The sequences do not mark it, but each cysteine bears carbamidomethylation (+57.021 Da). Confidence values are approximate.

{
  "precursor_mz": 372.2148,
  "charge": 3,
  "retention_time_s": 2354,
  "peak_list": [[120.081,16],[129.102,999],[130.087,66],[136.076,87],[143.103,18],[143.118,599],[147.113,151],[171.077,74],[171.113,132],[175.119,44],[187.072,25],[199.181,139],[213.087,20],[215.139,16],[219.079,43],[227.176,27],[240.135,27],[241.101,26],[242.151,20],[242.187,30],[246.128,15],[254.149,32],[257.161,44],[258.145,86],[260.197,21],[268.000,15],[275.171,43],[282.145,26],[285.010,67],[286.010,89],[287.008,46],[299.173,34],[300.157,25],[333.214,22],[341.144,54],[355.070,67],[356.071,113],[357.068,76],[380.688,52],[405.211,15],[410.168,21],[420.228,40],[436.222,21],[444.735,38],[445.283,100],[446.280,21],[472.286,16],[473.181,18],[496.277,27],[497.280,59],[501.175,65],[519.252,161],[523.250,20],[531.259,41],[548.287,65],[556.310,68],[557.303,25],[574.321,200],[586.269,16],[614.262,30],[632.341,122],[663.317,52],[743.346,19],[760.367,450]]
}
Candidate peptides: {"IIKPDQCIK": "almost certain"}
Calculated monoisotopic mass: 1113.6216 Da
Precursor error: +0.9 ppm
Matched intensity: 46%
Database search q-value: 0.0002
Protein match: Transferrin (692564, O97158)
Protein positions: 500-508
Protein's organism: Bombyx mori
Observed mass: 1113.623 Da
Identified fragments:
- 129.102: y1-H2O
- 130.087: y1-NH3
- 147.113: y1
- 199.181: a2
- 227.176: b2
- 242.187: y2-H2O
- 260.197: y2
- 275.171: b5-H2O^2
- 341.144: internal-PDQ
- 380.688: y6^2
- 420.228: y3
- 436.222: y7-NH3^2
- 444.735: y7^2
- 501.175: internal-PDQC
- 531.259: y4-NH3
- 548.287: y4
- 614.262: internal-PDQCI
- 663.317: y5
- 743.346: y6-NH3
- 760.367: y6

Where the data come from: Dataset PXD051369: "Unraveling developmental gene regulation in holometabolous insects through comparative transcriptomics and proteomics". The sample was prepared from Bombyx mori. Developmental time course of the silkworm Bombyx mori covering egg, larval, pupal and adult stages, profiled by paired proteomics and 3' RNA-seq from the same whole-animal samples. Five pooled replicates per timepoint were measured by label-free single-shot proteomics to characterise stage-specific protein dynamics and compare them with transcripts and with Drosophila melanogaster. Experimental condition: material: whole animal; time: egg, freshly laid (white); stage: egg. Digestion was done with trypsin. Fragmentation by HCD; spectra measured on Orbitrap Exploris 480.